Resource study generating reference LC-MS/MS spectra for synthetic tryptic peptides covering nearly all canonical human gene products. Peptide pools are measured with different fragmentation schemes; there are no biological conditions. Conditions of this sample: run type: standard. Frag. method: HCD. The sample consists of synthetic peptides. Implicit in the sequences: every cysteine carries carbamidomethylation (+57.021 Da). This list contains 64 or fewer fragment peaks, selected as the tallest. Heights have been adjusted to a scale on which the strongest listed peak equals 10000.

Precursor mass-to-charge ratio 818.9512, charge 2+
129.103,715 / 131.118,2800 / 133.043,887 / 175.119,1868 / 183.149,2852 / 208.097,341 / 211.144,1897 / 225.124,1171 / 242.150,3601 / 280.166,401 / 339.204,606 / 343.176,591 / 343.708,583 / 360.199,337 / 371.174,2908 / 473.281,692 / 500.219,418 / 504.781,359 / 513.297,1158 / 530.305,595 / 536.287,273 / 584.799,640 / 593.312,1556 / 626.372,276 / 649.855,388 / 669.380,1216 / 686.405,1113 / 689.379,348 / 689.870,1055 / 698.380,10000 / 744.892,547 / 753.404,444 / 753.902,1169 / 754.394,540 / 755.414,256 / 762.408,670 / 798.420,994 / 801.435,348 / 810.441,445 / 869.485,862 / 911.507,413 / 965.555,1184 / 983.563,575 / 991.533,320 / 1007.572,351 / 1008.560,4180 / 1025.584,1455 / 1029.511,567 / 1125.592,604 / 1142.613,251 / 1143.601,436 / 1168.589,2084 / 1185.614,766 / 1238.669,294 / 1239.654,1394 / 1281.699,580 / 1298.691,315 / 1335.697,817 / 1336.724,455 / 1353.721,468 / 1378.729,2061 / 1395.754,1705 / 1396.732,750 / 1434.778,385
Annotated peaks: 133.043 imm(C(cam)) | 175.119 y1 | 183.149 internal-PI-CO | 211.144 internal-PI | 225.124 b2-NH3 | 242.150 b2 | 339.204 b3 | 343.176 y4-NH3 | 343.708 y7^2 | 360.199 y4 | 371.174 internal-PIC | 473.281 y5 | 500.219 internal-CPIE | 504.781 y10-NH3^2 | 513.297 y10^2 | 584.799 y11-NH3^2 | 593.312 y11^2 | 649.855 y12^2 | 669.380 y7-NH3 | 686.405 y7 | 689.379 y13-H2O^2 | 689.870 y13-NH3^2 | 698.380 y13^2 | 753.404 y14-H2O^2 | 753.902 y14-NH3^2 | 762.408 y14^2 | 798.420 y8-NH3 | 810.441 p-NH3^2 | 911.507 y9-NH3 | 1007.572 y10-H2O | 1008.560 y10-NH3 | 1025.584 y10 | 1168.589 y11-NH3 | 1185.614 y11 | 1298.691 y12 | 1378.729 y13-NH3 | 1395.754 y13
Peptide call: LQPICPIEGRLGGAR
Reliability: 0.99
Other contenders: none
Mods: only the fixed ones | Chemical formula: C70H121N23O20S | Bonds covered: 9 of 14 | Residues whose order the peaks leave open: P6-E8, G9-R10, G12-A14